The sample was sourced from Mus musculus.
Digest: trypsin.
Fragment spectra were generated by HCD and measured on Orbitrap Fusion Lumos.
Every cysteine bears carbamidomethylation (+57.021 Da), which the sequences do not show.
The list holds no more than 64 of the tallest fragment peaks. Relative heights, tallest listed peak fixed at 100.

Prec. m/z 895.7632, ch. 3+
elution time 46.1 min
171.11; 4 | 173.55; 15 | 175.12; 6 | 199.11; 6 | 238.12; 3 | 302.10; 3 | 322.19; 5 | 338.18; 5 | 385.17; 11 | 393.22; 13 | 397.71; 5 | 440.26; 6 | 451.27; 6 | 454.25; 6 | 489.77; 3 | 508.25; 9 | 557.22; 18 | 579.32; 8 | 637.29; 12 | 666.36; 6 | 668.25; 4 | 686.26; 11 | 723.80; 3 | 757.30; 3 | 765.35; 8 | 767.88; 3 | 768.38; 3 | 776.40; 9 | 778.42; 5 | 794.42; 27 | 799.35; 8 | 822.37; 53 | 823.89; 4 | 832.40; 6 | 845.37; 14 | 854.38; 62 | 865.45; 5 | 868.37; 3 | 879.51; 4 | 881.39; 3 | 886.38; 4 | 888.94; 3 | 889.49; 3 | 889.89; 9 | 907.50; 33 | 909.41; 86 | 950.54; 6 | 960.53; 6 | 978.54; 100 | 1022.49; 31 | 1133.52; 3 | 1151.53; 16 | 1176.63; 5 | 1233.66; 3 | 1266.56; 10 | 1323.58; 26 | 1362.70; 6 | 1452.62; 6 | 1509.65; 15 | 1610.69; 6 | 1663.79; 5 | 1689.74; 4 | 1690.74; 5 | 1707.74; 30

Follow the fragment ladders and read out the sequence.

The precursor sits at m/z 895.7632 with charge 3+, so the neutral mass is 2684.268 Da.

Start at 19.018 (water plus a proton) and follow the y series from the C-terminus:
y1 175.12: +156.10 = R
y2 322.19: +147.07 = F
y3 393.22: +71.03 = A
y4 508.25: +115.03 = D
y5 637.29: +129.04 = E
y6 765.35: +128.06 = Q
y7 822.37: +57.02 = G
y8 909.41: +87.04 = S
y9 1022.49: +113.08 = L/I
y10 1151.53: +129.04 = E
y11 1266.56: +115.03 = D
y12 1323.58: +57.02 = G
y13 1452.62: +129.04 = E
y14 1509.65: +57.03 = G
y15 1610.69: +101.04 = T
y16 1707.74: +97.05 = P
Interval from the last y ion to the full peptide (MH+): 977.54 = residues not identified by this step

b series, read from the N-terminus, beginning at a proton (1.007):
b ion 338.18: +337.17 = residues not identified by this step
b ion 451.27: +113.09 = L/I
b ion 579.32: +128.05 = maybe Q, or A + G; order not shown
b ion 666.36: +87.04 = S
b ion 794.42: +128.06 = Q
b ion 907.50: +113.08 = L/I
b ion 978.54: +71.04 = A
b ion 1176.63: +198.09 = maybe P + T; order not shown
b ion 1233.66: +57.03 = G
b ion 1362.70: +129.04 = E
b ion 1663.79: +301.09 = maybe D + W; order not shown

What the steps support is {337.17}L{128.05}SQLAPTGEGDELSGQEDAFR; they leave the rest open. I and L are not distinguished.

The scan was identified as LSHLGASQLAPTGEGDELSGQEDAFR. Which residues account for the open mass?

337.17 Da is LSH, whose residues add up to 337.175.
128.05 Da is GA, whose residues add up to 128.059.
The whole peptide comes to 2684.268 Da, against 2684.268 measured.

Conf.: very high, 99%
Peak annotations: 171.11 (internal LG); 175.12 (y_1); 199.11 (internal PT); 302.10 (internal EGD); 322.19 (y_2); 338.18 (b_3); 385.17 (internal PTGE); 393.22 (y_3); 397.71 (b_8 2+); 451.27 (b_4); 454.25 (b_9 2+); 489.77 (b_10 2+); 508.25 (y_4); 557.22 (internal PTGEGD); 579.32 (b_6); 637.29 (y_5); 666.36 (b_7); 765.35 (y_6); 767.88 (b_16 2+); 768.38 (b_16 2+ 13C); 776.40 (b_8-H2O); 794.42 (b_8); 822.37 (y_7); 823.89 (b_17-NH3 2+); 832.40 (b_17 2+); 845.37 (y_16-H2O 2+); 854.38 (y_16 2+); 879.51 (a_9); 888.94 (b_18 2+); 889.49 (b_9-H2O); 889.89 (y_17 2+); 907.50 (b_9); 909.41 (y_8); 950.54 (a_10); 960.53 (b_10-H2O); 978.54 (b_10); 1022.49 (y_9); 1133.52 (y_10-H2O); 1151.53 (y_10); 1176.63 (b_12); 1233.66 (b_13); 1266.56 (y_11); 1323.58 (y_12); 1362.70 (b_14); 1452.62 (y_13); 1509.65 (y_14); 1610.69 (y_15); 1663.79 (b_17); 1689.74 (y_16-H2O); 1690.74 (y_16-H2O 13C); 1707.74 (y_16)